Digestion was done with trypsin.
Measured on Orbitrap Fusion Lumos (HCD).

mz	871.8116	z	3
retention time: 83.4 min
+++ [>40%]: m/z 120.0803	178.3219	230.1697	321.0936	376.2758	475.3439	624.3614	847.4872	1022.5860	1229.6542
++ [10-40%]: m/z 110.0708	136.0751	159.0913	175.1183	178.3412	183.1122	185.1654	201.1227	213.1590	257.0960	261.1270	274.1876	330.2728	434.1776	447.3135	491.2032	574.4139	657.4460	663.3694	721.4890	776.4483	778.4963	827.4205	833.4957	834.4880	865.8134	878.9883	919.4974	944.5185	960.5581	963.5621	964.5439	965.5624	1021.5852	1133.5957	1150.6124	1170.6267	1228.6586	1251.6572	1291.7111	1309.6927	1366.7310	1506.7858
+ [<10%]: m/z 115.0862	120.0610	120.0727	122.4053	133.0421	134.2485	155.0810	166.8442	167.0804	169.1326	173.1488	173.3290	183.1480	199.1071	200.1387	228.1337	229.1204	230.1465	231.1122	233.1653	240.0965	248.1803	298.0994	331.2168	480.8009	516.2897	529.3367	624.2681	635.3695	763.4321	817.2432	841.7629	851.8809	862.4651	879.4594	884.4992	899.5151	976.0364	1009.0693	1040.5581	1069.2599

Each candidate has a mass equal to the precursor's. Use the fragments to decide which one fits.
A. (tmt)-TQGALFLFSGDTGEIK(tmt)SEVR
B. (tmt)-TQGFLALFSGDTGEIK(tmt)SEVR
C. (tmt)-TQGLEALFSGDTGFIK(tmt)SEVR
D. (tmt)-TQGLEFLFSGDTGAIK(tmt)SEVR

The peptide is (tmt)-TQGFLALFSGDTGEIK(tmt)SEVR (B). b and y ions matched to peaks: 12 for A, 16 for B, 7 for C and 7 for D.

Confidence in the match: 99%
Fragment ions: 175.1183 y1, 274.1876 y2, 480.8009 y6(2+), 624.3614 y9(2+), 1506.7858 y12, 827.4205 y13(2+), 919.4974 y15(2+), 976.0364 y16(2+), 331.2168 b1, 516.2897 b3, 663.3694 b4, 776.4483 b5, 847.4872 b6, 960.5581 b7, 1366.7310 b11, 1170.6267 b18(2+), 1040.5581 y17-18(2+), 1133.5957 y19-17(2+), 635.3695 a4, 865.8134 precursor-18(3+), 120.0803 imm F, 230.1697 whole tag